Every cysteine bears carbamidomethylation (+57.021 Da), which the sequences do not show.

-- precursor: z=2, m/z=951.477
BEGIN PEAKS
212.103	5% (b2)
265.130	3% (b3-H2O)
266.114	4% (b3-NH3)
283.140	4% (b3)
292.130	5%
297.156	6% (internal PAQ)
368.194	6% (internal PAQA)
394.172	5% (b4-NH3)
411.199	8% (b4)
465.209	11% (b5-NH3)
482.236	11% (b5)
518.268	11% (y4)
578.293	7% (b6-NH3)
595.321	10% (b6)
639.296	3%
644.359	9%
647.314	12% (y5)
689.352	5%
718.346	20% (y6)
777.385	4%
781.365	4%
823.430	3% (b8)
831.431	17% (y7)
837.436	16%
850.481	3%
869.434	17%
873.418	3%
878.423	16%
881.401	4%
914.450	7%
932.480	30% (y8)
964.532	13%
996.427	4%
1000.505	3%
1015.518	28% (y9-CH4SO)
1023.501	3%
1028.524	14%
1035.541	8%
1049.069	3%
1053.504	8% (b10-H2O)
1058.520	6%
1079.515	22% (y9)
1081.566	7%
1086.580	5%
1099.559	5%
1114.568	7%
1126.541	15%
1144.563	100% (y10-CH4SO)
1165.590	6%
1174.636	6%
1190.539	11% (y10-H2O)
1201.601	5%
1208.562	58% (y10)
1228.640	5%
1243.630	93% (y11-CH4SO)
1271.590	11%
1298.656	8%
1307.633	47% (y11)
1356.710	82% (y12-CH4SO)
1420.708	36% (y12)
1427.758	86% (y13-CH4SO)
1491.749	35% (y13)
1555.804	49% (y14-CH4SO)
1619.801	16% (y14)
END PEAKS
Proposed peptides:
1) NPAQALVEM[+15.9949]TLAEQQSR (very high)
Modifications: oxidation on M9; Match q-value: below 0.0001; Protein: Serine-threonine phosophatase 2C (BN1205_023920, A0A0F7UXX2); Position in protein: 297-313; Protein's organism: Toxoplasma gondii; Neutral mass: 1900.939 Da; Order taken from the database: N1-P2, Q14-R17

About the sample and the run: The study covers Homo sapiens and Toxoplasma gondii RH. The sample: strain: RH AP2XII-1 mAID / AP2XI-2 mAID; material: infected human foreskin fibroblast cells; genotype: AP2XII-1 and AP2XI-2 conditional double knockdown (auxin-inducible degron); treatment: indole-3-acetic acid (AP2 depletion); time: 48 h; medium: DMEM with 10% fetal bovine serum. Protease for the digest: trypsin. Acquisition instrument: Q Exactive HF.